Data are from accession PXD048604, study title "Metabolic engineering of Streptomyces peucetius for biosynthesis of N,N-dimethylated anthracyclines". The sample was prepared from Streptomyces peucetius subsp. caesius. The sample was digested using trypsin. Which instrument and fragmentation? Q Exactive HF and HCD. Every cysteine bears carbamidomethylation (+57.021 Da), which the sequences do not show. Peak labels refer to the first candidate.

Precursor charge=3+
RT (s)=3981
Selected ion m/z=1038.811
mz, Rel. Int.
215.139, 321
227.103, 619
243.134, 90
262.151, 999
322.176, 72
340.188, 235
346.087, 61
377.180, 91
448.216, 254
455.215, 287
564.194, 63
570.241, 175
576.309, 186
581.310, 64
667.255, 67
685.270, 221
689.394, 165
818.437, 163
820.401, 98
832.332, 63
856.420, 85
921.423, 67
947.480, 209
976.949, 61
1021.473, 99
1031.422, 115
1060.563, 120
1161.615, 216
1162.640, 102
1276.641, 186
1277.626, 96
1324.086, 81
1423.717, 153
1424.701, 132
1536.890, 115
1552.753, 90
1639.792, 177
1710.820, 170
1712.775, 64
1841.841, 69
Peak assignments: 262.151 (y2), 377.180 (y3), 448.216 (y4), 576.309 (y5), 689.394 (y6), 818.437 (y7), 947.480 (y8), 1060.563 (y9), 1161.615 (y10), 581.310 (y10++), 1276.641 (y11), 1423.717 (y12), 1552.753 (y13), 1639.792 (y14), 820.401 (y14++), 1710.820 (y15), 243.134 (b2), 340.188 (b3), 976.949 (y17-NH3++), 322.176 (b3-H2O), 215.139 (a2), 227.103 (internal-PE), 346.087 (internal-DDD), 455.215 (internal-PELD), 570.241 (internal-PELDD), 685.270 (internal-PELDDD)
ID: ELPELDDDFAQMASEFDTLEELKADSR
Posterior probability: 99%
Runners-up: none close
Elemental formula: C133H204N32O52S | Monoisotopic mass: 3113.4023 Da | Organism: Streptomyces peucetius | Observed mass: 3113.411 Da | Residues whose order the peaks leave open: E1-L2, E4-M12, S26-R27